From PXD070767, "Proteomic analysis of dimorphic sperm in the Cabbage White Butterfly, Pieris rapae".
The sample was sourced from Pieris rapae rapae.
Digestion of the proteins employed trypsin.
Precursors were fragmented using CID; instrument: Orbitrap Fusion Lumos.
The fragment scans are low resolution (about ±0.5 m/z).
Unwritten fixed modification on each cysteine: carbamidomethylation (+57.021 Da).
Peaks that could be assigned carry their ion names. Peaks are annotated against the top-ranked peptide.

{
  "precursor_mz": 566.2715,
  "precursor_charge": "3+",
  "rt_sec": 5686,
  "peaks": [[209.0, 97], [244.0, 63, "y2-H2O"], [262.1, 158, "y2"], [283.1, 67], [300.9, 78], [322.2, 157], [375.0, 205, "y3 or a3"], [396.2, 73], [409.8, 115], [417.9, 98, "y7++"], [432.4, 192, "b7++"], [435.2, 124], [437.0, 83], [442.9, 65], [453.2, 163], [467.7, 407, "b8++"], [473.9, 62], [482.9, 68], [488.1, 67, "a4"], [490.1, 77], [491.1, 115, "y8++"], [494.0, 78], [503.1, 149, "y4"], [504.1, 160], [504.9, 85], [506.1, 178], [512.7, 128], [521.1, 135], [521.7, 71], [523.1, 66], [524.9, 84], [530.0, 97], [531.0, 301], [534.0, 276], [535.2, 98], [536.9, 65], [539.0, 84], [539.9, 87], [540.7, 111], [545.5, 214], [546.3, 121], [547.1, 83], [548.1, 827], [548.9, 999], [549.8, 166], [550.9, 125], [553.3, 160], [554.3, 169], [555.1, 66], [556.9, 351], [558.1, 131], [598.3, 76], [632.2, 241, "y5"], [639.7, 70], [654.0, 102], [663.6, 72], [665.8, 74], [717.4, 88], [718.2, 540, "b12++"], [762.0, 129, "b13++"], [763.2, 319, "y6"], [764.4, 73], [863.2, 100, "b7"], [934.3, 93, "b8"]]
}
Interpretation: CLEIAEFAMEQISR (confidence 0.90)
Formula: C72H117N19O24S2
Error: -2.0 ppm
Cleavages seen: 7 of 13
Observed mass: 1695.793 Da
Stretches of unproven order: C1-E6, Q11-I12